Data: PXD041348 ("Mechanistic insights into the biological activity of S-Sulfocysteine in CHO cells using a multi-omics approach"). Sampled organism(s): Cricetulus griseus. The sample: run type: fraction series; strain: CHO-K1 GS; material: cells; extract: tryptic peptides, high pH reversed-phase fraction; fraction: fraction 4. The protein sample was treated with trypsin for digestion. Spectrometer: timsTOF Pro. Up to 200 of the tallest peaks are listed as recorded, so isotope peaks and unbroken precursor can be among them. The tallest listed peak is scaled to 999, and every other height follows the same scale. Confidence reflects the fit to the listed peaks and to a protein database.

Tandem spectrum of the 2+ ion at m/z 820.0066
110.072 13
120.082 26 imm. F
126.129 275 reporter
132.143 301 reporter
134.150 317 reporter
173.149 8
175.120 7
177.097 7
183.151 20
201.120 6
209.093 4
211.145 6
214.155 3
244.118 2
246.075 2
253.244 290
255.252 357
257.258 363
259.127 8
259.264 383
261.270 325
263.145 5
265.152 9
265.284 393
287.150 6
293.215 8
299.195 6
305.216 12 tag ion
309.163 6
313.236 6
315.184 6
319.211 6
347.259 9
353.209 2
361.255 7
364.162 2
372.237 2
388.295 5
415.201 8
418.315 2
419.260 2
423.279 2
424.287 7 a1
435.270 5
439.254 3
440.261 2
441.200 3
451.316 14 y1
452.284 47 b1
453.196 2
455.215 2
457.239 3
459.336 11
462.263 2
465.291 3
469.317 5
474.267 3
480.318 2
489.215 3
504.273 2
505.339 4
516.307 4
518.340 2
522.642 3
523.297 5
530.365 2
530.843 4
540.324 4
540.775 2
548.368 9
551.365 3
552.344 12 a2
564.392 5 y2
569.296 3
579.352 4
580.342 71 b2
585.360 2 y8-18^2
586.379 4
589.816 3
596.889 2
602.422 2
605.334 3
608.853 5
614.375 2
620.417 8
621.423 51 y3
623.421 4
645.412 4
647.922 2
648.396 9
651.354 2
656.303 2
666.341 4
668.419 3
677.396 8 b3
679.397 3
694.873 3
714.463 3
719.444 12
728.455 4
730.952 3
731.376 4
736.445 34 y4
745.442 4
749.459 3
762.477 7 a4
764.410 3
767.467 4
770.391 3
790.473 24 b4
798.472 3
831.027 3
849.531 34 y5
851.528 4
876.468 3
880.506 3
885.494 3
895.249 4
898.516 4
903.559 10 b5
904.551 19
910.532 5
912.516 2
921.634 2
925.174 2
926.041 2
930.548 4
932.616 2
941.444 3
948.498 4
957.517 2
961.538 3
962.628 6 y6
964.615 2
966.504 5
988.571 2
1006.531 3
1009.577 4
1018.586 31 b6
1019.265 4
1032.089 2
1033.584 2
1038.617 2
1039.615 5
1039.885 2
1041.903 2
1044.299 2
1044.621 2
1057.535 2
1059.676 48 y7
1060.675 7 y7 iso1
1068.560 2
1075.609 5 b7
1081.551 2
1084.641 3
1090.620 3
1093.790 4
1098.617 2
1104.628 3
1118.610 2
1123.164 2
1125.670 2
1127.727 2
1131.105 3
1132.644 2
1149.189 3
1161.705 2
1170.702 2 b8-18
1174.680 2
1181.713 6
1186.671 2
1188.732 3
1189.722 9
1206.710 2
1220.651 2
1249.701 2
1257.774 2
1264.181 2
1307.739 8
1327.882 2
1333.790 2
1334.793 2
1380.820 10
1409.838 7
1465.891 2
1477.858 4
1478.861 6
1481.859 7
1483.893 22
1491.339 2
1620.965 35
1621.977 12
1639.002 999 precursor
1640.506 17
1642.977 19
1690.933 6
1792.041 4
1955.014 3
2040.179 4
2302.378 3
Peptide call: [+304.2071]-FQPLLDGLK[+304.2071] [90%]
Mods: a TMTpro tag on the N-terminus and a TMTpro tag on K9
Chemical formula: C65[13C]14H129N13[15N]4O19
Calculated monoisotopic mass: 1638.0002 Da
Error: -0.9 ppm
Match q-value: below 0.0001
Order taken from the database: none